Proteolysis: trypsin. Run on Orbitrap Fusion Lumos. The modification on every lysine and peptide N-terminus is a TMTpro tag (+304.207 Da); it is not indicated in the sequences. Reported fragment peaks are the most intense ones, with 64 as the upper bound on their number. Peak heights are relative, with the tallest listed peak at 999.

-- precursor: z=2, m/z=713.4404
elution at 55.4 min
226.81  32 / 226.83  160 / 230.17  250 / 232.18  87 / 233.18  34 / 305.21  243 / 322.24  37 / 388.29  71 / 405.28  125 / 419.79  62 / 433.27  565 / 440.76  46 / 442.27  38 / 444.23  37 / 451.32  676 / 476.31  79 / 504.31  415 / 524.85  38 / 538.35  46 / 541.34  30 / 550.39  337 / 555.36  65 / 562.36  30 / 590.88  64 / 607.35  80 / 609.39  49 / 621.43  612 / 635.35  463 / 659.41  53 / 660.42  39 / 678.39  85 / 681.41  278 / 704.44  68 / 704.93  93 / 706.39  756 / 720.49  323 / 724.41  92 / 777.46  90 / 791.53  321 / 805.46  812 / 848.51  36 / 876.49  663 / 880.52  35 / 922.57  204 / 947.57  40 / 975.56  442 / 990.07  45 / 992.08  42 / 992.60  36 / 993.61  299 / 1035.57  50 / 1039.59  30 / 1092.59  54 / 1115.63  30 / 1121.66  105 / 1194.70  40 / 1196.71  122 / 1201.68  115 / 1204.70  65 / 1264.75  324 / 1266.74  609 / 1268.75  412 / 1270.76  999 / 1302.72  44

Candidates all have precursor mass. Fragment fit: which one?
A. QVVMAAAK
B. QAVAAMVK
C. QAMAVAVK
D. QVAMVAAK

C; QAMAVAVK.

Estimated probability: 99%
Ion assignments: 805.46 -> b5, 706.39 -> b4, 451.32 -> y1, 876.49 -> b6, 621.43 -> y3, 433.27 -> b1, 635.35 -> b3, 975.56 -> b7, 504.31 -> b2, 550.39 -> y2, 720.49 -> y4, 791.53 -> y5, 993.61 -> y7, 305.21 -> intact tag, 922.57 -> y6, 405.28 -> a1, 704.93 -> p-NH3 2+, 777.46 -> a5, 607.35 -> a3, 476.31 -> a2, 704.44 -> p-H2O 2+, 947.57 -> a7
Probable co-eluting peptide: KTPLGPDVDASK (3+), giving 538.35 -> y2, 609.39 -> y3, 724.41 -> y4, 1035.57 -> y7, 1092.59 -> y8, 1302.72 -> y10